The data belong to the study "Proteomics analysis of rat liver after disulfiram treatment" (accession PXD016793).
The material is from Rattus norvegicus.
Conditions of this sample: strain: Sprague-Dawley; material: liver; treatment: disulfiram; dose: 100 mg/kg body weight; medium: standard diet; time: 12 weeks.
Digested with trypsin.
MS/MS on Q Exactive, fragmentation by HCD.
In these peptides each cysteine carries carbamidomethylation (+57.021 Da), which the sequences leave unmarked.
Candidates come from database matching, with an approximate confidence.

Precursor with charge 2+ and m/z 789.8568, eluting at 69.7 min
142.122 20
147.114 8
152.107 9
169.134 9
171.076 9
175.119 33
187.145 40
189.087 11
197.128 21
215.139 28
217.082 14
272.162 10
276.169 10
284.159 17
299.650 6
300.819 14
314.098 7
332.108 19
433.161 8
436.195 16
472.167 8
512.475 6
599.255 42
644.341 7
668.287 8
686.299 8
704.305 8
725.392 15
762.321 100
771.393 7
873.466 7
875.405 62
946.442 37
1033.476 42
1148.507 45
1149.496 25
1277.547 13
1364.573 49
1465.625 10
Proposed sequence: LTSEDSAIYYCTR (prob. 99%)
Chemical formula: C67H103N17O25S
Error: -2.6 ppm
Share of listed intensity explained: 81%
Bond coverage: 12 of 12
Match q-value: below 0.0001
Protein match: Ig-like domain-containing protein (A0ABK0L975)
Residues: 86-98
Observed mass: 1577.699 Da
Residues whose order the peaks leave open: none
Annotation: y5 at 762.321, y6 at 875.405, y11 at 1364.573, y9 at 1148.507, y8 at 1033.476, y4 at 599.255, a2 at 187.145, y7 at 946.442, y1 at 175.119, b2 at 215.139, b2-18 at 197.128, int(SED) at 332.108, b3-18 at 284.159, y3 at 436.195, int(SE) at 217.082, y10 at 1277.547, int(TS) at 189.087, int(SAI) at 272.162, y12 at 1465.625, y2 at 276.169, int(TS-18) at 171.076, b7-18 at 686.299, b7 at 704.305, int(SED-18) at 314.098